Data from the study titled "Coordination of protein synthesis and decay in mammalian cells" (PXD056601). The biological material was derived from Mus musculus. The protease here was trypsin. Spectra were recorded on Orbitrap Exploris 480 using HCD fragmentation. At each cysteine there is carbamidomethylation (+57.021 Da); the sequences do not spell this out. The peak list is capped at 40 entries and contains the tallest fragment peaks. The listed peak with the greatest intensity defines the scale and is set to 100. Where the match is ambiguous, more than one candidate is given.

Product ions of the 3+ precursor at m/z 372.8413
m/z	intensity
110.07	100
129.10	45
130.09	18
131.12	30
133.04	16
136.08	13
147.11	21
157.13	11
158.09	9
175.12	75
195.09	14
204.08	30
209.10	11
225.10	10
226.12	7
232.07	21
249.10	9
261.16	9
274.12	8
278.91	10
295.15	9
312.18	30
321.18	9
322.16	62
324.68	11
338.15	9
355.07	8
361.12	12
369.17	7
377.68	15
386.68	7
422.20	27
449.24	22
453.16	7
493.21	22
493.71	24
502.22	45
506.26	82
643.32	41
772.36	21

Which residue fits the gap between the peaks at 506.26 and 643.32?
The spacing comes out at 137.06. That corresponds to histidine (H), residue mass 137.06.

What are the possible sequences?
LCAEHGHHR
Conf.: firm
Also possible: none close

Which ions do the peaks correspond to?
110.07 -> H immonium | 133.04 -> C(cam) immonium | 158.09 -> y1-NH3 | 175.12 -> y1 | 195.09 -> int. HG | 204.08 -> int. CA-CO | 232.07 -> int. CA | 274.12 -> b2 | 295.15 -> y2-NH3 | 312.18 -> y2 | 322.16 -> y5(2+) | 338.15 -> int. AEH | 361.12 -> int. CAE | 377.68 -> y6-H2O(2+) | 386.68 -> y6(2+) | 422.20 -> y7(2+) | 449.24 -> y3 | 493.21 -> y8-H2O(2+) | 493.71 -> y8-NH3(2+) | 502.22 -> y8(2+) | 506.26 -> y4 | 643.32 -> y5 | 772.36 -> y6

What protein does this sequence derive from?
Vacuolar protein sorting-associated protein 18 homolog (Vps18, Q8R307), residues 703 to 711.

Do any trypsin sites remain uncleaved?
There are none.

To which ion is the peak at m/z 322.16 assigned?
The ion y5(2+) gives the peak at m/z 322.16; it corresponds to the last 5 residues (HGHHR), charge 2+.